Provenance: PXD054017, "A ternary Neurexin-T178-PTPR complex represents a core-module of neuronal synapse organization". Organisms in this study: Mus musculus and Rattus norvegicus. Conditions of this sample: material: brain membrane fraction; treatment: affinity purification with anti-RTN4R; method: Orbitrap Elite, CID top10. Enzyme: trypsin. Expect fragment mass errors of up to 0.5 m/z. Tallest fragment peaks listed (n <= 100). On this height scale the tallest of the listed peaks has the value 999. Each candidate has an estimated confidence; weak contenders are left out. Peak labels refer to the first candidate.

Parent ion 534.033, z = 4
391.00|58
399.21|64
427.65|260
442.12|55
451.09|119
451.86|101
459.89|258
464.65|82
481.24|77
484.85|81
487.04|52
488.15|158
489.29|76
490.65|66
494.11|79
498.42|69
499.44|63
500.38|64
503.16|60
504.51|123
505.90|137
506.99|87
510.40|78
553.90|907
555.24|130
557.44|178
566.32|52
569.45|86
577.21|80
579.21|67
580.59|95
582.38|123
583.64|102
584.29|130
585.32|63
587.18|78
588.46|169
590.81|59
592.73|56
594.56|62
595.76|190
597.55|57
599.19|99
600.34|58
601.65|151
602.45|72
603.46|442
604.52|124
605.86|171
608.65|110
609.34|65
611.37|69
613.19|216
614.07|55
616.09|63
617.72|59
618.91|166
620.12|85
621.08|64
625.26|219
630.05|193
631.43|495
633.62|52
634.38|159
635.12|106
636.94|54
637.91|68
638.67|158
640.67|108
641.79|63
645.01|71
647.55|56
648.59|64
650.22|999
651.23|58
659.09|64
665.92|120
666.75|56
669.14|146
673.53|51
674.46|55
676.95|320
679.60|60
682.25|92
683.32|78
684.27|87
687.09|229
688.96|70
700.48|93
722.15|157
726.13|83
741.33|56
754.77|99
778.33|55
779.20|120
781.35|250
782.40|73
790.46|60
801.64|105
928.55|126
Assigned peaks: {"553.90": "y9(2+)", "603.46": "y10(2+)", "676.95": "y11(2+)", "781.35": "b7", "928.55": "b8", "608.65": "b11(2+)", "682.25": "b6", "782.40": "b7 M+1", "609.34": "y4"}
First choice: AISH[+57.0215]TDVFVSTPVLDRYR 55% or [+57.0215]-AISHTDVFVSTPVLDRYR 15% or AISHTD[+57.0215]VFVSTPVLDRYR 10% or another sequence or form 20%
The fragments leave the site open.